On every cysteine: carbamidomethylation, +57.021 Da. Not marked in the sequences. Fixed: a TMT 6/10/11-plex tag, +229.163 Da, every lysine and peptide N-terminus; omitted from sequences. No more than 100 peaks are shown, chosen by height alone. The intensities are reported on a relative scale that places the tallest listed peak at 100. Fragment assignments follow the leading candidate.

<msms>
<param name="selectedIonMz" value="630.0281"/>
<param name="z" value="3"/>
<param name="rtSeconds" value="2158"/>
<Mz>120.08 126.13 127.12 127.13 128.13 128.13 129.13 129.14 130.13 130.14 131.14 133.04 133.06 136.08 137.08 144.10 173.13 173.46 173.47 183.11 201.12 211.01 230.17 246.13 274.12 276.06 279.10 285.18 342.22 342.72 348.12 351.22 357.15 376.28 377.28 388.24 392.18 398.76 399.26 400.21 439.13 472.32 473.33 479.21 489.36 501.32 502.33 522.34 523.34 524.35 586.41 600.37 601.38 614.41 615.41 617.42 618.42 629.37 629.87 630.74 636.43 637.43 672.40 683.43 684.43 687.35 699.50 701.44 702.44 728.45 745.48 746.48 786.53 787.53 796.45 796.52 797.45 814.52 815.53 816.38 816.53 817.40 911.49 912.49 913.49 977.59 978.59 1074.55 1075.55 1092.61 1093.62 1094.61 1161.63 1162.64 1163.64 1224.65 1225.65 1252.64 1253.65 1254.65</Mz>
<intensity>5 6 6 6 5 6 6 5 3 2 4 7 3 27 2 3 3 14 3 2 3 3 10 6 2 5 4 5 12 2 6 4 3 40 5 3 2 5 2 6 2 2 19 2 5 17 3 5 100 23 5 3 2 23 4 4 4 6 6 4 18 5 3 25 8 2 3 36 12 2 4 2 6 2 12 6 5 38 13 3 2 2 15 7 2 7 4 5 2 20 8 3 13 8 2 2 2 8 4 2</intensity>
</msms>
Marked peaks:
376.28,y1
523.34,y2
636.43,y3
911.49,y5
1074.55,y6
388.24,b2
501.32,b3
614.41,b4
701.44,b5
814.52,b6
977.59,b7
1092.61,b8
1252.64,b9
618.42,y3-H2O
683.43,b5-H2O
796.52,b6-H2O
473.33,a3
586.41,a4
786.53,a6
1224.65,a9
173.13,internal IS-CO
183.11,internal IS-H2O
201.12,internal IS
246.13,internal CI-CO
274.12,internal CI
276.06,internal DC
279.10,internal YD
392.18,internal LYD
439.13,internal YDC
479.21,internal SLYD
120.08,imm(F)
133.04,imm(C(cam))
136.08,imm(Y)
230.17,intact tag
126.13,tag reporter
127.12,tag reporter
127.13,tag reporter
128.13,tag reporter
128.13,tag reporter
129.13,tag reporter
129.14,tag reporter
130.13,tag reporter
130.14,tag reporter
131.14,tag reporter
137.08,imm(Y) isotope
377.28,y1 isotope
502.33,b3 isotope
524.35,y2 isotope
615.41,b4 isotope
637.43,y3 isotope
684.43,b5-H2O isotope
702.44,b5 isotope
787.53,a6 isotope
815.53,b6 isotope
816.53,b6 2nd isotope
912.49,y5 isotope
913.49,y5 2nd isotope
978.59,b7 isotope
1075.55,y6 isotope
1093.62,b8 isotope
1094.61,b8 2nd isotope
1225.65,a9 isotope
1253.65,b9 isotope
1254.65,b9 2nd isotope
Candidates:
1. TGIISLYDCIFK (99%)
Mods: only the fixed ones; Formula: C82[13C]8H144N16[15N]2O23S; Monoisotopic mass: 1887.0582 Da; Precursor mass error: +2.3 ppm; Explained intensity: 79%; Bonds covered: 10 of 11; Protein match: Cilia- and flagella-associated protein 90 (CFAP90, A4QMS7); Taxon: Homo sapiens; Neutral mass: 1887.062 Da; Order taken from the database: T1-G2

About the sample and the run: The sample derives from Homo sapiens. Sample conditions: material: sperm from semen; clinical group: normal. The proteins underwent trypsin digestion. Spectra were recorded on Orbitrap Fusion using HCD fragmentation.